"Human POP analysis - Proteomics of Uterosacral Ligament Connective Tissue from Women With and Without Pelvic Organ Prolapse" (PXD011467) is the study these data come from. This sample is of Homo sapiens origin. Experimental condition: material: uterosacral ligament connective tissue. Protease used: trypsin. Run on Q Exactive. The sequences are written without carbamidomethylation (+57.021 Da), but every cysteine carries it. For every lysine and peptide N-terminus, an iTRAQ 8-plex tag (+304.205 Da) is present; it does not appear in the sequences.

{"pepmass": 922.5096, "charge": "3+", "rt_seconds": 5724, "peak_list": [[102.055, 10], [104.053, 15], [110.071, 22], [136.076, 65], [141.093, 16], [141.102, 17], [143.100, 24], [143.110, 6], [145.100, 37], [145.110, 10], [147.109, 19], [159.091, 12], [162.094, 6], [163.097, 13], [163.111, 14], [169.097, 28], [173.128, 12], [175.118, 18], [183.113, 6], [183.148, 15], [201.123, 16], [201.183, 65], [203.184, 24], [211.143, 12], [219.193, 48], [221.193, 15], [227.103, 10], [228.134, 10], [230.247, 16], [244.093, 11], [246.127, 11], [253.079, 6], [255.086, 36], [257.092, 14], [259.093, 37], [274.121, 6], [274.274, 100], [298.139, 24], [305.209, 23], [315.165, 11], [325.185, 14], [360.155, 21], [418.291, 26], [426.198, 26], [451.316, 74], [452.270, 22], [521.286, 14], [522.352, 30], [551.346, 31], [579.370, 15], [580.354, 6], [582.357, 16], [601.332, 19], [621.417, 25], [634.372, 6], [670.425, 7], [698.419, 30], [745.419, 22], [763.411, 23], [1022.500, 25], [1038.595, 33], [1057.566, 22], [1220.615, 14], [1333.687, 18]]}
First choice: FVFPFDYLPAEQLCIVAK
Probability: 90%
Molecular formula: C119[13C]14H201N27[15N]2O32S | Theoretical neutral mass: 2764.5124 Da | Share of listed intensity explained: 32% | Bonds covered: 9 of 17 | Organism: Homo sapiens | Residues whose order the peaks leave open: P4-D6, P9-I15
Peak assignments:
- y1, 451.316
- y2, 522.352
- y3, 621.417
- b1, 452.270
- b2, 551.346
- b3, 698.419
- b6, 1057.566
- b7, 1220.615
- b8, 1333.687
- a3, 670.425
- int(PAE), 298.139
- int(PFD), 360.155
- int(PAEQ), 426.198
- imm E, 102.055
- imm Y, 136.076
- whole tag, 305.209